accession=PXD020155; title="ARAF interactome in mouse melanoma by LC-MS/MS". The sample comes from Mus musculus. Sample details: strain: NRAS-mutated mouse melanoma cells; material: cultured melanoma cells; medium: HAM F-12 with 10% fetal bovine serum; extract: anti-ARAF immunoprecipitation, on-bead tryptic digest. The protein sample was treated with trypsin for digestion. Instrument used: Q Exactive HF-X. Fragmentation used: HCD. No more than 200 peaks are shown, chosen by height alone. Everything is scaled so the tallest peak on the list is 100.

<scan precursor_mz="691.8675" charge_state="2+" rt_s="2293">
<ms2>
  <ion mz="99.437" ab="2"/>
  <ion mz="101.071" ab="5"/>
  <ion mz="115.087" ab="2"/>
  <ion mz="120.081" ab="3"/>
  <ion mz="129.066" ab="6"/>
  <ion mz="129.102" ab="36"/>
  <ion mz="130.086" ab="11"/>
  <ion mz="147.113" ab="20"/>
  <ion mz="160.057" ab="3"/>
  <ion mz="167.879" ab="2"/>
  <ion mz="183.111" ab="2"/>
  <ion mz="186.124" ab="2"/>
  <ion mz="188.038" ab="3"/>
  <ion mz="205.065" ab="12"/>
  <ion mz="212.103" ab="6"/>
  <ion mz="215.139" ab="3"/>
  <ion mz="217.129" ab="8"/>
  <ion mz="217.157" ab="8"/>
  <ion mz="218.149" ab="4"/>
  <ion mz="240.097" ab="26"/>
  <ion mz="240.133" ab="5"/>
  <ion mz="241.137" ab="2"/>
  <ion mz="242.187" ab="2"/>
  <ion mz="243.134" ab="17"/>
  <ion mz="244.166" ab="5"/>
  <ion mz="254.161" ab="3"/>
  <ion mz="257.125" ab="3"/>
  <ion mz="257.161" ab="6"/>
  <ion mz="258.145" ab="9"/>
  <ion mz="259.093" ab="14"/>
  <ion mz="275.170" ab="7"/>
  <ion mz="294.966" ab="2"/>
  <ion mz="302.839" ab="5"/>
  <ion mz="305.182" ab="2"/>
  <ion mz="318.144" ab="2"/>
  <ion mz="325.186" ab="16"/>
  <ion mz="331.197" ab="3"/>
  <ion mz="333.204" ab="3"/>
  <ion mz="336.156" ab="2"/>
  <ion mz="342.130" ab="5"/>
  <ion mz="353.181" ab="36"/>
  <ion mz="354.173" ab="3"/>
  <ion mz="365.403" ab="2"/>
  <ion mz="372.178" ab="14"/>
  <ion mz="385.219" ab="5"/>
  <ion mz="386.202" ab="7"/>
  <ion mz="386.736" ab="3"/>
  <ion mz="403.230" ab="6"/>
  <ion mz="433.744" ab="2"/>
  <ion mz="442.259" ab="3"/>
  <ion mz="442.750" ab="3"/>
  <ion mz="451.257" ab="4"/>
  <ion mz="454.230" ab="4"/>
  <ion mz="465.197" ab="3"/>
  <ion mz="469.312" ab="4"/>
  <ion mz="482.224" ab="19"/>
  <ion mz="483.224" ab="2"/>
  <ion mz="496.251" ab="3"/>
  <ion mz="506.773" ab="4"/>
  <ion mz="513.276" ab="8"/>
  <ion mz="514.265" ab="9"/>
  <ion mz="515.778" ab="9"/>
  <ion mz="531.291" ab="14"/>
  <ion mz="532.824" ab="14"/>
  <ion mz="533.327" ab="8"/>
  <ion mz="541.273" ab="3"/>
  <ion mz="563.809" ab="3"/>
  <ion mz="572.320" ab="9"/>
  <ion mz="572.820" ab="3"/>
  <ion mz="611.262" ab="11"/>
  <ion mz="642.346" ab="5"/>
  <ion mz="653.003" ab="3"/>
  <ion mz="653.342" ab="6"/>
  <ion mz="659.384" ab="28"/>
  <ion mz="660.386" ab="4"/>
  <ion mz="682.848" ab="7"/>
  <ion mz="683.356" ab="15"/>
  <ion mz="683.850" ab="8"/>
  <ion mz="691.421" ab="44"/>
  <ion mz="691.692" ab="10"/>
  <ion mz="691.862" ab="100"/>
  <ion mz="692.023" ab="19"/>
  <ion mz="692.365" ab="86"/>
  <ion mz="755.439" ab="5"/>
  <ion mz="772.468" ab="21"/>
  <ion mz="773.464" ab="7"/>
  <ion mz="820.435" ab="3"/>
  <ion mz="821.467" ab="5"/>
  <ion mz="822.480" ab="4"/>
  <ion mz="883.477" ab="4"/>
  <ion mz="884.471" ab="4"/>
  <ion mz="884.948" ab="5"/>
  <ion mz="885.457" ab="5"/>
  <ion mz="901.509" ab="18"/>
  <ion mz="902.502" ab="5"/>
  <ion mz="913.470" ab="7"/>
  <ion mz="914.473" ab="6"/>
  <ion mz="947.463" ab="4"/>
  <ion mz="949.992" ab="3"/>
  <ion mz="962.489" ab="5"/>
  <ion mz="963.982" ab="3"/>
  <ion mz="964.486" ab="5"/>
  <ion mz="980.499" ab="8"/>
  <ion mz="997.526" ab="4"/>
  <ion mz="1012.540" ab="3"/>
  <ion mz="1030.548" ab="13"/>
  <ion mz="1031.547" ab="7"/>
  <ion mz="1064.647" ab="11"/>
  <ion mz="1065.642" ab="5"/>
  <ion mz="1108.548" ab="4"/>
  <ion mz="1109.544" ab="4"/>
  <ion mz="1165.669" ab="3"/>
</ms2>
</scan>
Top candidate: (pyro)-QQLEELKQQQK (prob. 99%)
Modifications: cyclisation to pyroglutamate on the N-terminus
Chemical formula: C59H99N17O21
Theoretical neutral mass: 1381.7201 Da
Precursor mass error: +0.2 ppm
Intensity explained: 67%
Cleavages seen: 9 of 10
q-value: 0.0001
Fragment ions: imm Q 101.071, y1-H2O 129.102, y1-NH3 130.086, y1 147.113, a2 212.103, int. LE-CO 215.139, b2 240.097, int. LK 242.187, int. LE 243.134, int. QQ 257.125, y2-H2O 257.161, y2-NH3 258.145, int. EE 259.093, y2 275.170, a3 325.186, b3-NH3 336.156, b3 353.181, int. LEE 372.178, y3-H2O 385.219, y3-NH3 386.202, y6^2 386.736, y3 403.230, y7-NH3^2 442.750, y7^2 451.257, a4 454.230, b4-NH3 465.197, b4 482.224, b4 iso1 483.224, y8-H2O^2 506.773, y4-H2O 513.276, y4-NH3 514.265, y8^2 515.778, y4 531.291, y9-NH3^2 563.809, y9^2 572.320, y9^2 iso1 572.820, b5 611.262, y5 659.384, y5 iso1 660.386, parent-NH3^2 683.356, parent^2 691.862, parent^2 iso1 692.365, y6-NH3 755.439, y6 772.468, y7 901.509, b8-H2O 962.489, b8 980.499, y8-H2O 1012.540, y8 1030.548, y8 iso1 1031.547, b9 1108.548, b9 iso1 1109.544